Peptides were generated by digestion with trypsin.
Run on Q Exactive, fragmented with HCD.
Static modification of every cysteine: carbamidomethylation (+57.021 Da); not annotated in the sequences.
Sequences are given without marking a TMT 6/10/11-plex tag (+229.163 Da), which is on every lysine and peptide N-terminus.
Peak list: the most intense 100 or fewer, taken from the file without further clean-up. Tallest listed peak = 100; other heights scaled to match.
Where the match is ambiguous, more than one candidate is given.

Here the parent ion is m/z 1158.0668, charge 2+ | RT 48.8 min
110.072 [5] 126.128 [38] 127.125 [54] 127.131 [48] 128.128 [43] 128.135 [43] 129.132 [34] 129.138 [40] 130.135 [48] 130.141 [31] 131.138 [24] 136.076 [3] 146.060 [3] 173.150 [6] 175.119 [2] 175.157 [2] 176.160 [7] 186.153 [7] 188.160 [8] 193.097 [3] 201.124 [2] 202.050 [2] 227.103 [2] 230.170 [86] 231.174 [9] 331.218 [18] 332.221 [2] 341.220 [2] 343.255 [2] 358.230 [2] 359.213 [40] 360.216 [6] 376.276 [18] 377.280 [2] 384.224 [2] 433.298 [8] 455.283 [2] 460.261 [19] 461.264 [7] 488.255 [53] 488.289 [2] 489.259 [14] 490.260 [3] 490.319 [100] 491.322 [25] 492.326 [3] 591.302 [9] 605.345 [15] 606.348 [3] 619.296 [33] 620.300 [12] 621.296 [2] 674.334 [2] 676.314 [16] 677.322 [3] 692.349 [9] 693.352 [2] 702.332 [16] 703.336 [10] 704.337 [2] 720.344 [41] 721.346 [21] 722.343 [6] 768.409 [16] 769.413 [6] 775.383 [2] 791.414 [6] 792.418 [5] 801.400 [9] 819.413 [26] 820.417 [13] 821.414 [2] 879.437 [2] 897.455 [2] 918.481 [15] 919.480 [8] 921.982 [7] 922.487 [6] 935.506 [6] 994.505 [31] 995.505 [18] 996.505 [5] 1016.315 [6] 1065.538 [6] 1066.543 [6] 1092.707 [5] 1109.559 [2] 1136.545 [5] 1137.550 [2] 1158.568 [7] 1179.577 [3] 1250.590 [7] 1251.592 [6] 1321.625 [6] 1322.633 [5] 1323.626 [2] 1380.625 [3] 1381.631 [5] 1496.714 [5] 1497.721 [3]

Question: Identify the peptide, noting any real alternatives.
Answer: EEMTVVW[Dioxidation]NAPEYDGGK
Posterior probability: 0.90

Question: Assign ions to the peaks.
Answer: tag reporter = 126.128 | tag reporter = 127.125 | tag reporter = 127.131 | tag reporter = 128.128 | tag reporter = 128.135 | tag reporter = 129.132 | tag reporter = 129.138 | tag reporter = 130.135 | tag reporter = 130.141 | tag reporter = 131.138 | imm(Y) = 136.076 | TV internal = 201.124 | PE internal = 227.103 | whole tag = 230.170 | whole tag+i = 231.174 | a1 = 331.218 | a1+i = 332.221 | b1 = 359.213 | b1+i = 360.216 | y1 = 376.276 | y1+i = 377.280 | y2 = 433.298 | a2 = 460.261 | a2+i = 461.264 | b2 = 488.255 | b2+i = 489.259 | b2+2i = 490.260 | y3 = 490.319 | y3+i = 491.322 | y3+2i = 492.326 | a3 = 591.302 | y4 = 605.345 | y4+i = 606.348 | b3 = 619.296 | b3+i = 620.300 | a4 = 692.349 | a4+i = 693.352 | b4-H2O = 702.332 | b4-H2O+i = 703.336 | b4-H2O+2i = 704.337 | b4 = 720.344 | b4+i = 721.346 | b4+2i = 722.343 | y5 = 768.409 | y5+i = 769.413 | a5 = 791.414 | a5+i = 792.418 | b5-H2O = 801.400 | b5 = 819.413 | b5+i = 820.417 | b5+2i = 821.414 | y6-H2O = 879.437 | y6 = 897.455 | b6 = 918.481 | b6+i = 919.480 | y7 = 994.505 | y7+i = 995.505 | y7+2i = 996.505 | y8 = 1065.538 | y8+i = 1066.543 | b7 = 1136.545 | b7+i = 1137.550 | y9 = 1179.577 | b8 = 1250.590 | b8+i = 1251.592 | b9 = 1321.625 | b9+i = 1322.633 | b9+2i = 1323.626 | y10-NH3 = 1380.625 | y11 = 1496.714 | y11+i = 1497.721

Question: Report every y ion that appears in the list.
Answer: y1, y2, y3, y4, y5, y6, y7, y8, y9 and y11.